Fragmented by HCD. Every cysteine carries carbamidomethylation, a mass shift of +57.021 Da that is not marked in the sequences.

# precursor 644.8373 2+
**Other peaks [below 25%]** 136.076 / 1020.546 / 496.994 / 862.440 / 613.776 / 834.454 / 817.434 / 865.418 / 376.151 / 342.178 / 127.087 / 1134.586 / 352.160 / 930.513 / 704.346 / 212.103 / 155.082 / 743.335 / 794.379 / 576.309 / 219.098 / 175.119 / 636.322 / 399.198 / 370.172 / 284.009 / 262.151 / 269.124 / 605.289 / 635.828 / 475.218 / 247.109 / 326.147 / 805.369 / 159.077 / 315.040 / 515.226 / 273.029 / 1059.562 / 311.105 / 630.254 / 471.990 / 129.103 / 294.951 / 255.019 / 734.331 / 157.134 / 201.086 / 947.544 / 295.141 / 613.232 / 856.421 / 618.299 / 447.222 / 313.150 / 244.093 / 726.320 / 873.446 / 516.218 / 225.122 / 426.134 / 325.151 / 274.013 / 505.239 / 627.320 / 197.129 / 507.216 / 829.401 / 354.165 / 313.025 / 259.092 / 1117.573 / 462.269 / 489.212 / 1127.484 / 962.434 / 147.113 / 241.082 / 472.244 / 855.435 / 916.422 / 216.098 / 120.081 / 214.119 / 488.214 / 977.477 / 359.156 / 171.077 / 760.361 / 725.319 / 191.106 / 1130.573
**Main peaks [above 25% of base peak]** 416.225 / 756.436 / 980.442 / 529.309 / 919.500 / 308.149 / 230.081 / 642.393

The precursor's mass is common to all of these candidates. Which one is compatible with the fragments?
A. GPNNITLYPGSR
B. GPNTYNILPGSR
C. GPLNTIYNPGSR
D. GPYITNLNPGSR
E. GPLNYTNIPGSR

It's B: GPNTYNILPGSR.

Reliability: 0.99
Labelled peaks:
- 127.087: a2
- 136.076: Y immonium
- 155.082: b2
- 175.119: y1
- 212.103: int(PN)
- 216.098: int(NT)
- 262.151: y2
- 269.124: b3
- 295.141: int(PNT-H2O)
- 313.150: int(PNT)
- 342.178: a4
- 352.160: b4-H2O
- 370.172: b4
- 399.198: y4-NH3
- 416.225: y4
- 515.226: b5-H2O
- 529.309: y5
- 630.254: b6-NH3
- 635.828: p-H2O 2+
- 636.322: p-NH3 2+
- 642.393: y6
- 743.335: b7-NH3
- 756.436: y7
- 760.361: b7
- 855.435: b8-H2O
- 856.421: b8-NH3
- 873.446: b8
- 919.500: y8
- 1020.546: y9
- 1117.573: y10-NH3
- 1134.586: y10